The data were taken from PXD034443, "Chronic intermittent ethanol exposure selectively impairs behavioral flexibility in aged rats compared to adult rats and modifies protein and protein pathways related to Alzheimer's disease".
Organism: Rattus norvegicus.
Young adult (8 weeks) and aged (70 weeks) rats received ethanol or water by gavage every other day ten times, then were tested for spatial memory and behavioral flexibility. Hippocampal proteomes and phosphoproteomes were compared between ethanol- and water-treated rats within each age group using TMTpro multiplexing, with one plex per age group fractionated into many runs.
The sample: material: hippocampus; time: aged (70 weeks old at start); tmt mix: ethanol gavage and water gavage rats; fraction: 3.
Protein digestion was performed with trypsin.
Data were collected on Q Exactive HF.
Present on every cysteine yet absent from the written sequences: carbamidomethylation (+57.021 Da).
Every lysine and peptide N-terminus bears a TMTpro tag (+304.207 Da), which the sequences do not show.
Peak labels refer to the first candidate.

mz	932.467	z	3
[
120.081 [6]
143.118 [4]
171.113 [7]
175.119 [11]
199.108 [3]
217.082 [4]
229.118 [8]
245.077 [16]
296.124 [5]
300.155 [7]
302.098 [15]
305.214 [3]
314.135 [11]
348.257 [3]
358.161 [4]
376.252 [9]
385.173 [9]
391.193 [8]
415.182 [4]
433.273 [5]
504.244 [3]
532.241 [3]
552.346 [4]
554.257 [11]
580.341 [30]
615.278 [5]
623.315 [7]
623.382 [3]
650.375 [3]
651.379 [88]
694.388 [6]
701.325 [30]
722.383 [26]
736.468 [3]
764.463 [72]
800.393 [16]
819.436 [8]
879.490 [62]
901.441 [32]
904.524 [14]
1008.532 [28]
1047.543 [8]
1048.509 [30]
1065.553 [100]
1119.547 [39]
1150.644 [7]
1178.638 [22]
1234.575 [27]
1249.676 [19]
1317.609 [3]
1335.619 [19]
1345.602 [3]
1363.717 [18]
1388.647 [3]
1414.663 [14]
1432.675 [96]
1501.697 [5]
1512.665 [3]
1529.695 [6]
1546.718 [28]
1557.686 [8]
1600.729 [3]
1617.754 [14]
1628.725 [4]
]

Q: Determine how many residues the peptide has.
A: 23 residues long.

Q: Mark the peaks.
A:
175.119: y1 +R
391.193: y3 +SE
554.257: y4 +Y
701.325: y5 +F
800.393: y6 +V
901.441: y7 +T
1048.509: y8 +F
1119.547: y9 +A
1234.575: y10 +D
1335.619: y11 +T
1432.675: y12 +P
1546.718: y13 +N
1617.754: y14 +A
376.252: b1 +A
433.273: b2 +G
580.341: b3 +F
651.379: b4 +A
764.463: b5 +L
879.490: b6 +D
1008.532: b7 +E
1065.553: b8 +G
1178.638: b9 +L
1249.676: b10 +A
1363.717: b11 +N
1317.609: y11-H2O
1414.663: y12-H2O
1529.695: y13-NH3
1600.729: y14-NH3
1047.543: b8-H2O
348.257: a1
552.346: a3
623.382: a4
736.468: a5
1150.644: a9
143.118: internal-GL-CO
171.113: internal-GL
199.108: internal-PT
217.082: internal-TD
229.118: internal-LD
245.077: internal-DE
296.124: internal-PTD-H2O
300.155: internal-ALD
302.098: internal-DEG
314.135: internal-PTD
358.161: internal-LDE
385.173: internal-PTDA
415.182: internal-LDEG
532.241: internal-PTDAF
120.081: imm. F
305.214: whole tag

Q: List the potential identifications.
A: AGFALDEGLANPTDAFTVFYSER [0.99]

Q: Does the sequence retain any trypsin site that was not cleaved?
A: No.